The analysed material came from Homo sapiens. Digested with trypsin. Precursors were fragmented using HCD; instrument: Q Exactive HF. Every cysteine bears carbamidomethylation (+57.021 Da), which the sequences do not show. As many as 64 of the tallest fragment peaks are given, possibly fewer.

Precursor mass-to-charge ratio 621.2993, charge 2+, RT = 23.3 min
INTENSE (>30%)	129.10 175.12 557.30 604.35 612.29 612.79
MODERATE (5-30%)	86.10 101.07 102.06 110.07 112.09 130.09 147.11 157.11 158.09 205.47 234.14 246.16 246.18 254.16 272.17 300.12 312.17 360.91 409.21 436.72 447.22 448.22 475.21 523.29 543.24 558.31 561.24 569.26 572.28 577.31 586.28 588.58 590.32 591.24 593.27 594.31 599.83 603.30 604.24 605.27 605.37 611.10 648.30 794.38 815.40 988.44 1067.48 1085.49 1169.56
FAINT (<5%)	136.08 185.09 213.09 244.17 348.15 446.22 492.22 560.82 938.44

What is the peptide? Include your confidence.
- RPPGADAEGSER, 99%

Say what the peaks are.
175.12 (y1), 448.22 (y4), 648.30 (y6), 988.44 (y10), 1085.49 (y11), 543.24 (y11++), 254.16 (b2), 594.31 (b6), 794.38 (b8), 938.44 (b10), 1067.48 (b11), 157.11 (y1-H2O), 158.09 (y1-NH3), 612.29 (precursor-H2O++), 612.79 (precursor-NH3++), 102.06 (immonium E), 112.09 (immonium R-NH3)

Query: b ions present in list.
b2, b6, b8, b10 and b11.

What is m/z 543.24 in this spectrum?
m/z 543.24 is labelled y11++, which refers to the last 11 residues (PPGADAEGSER), charge 2+.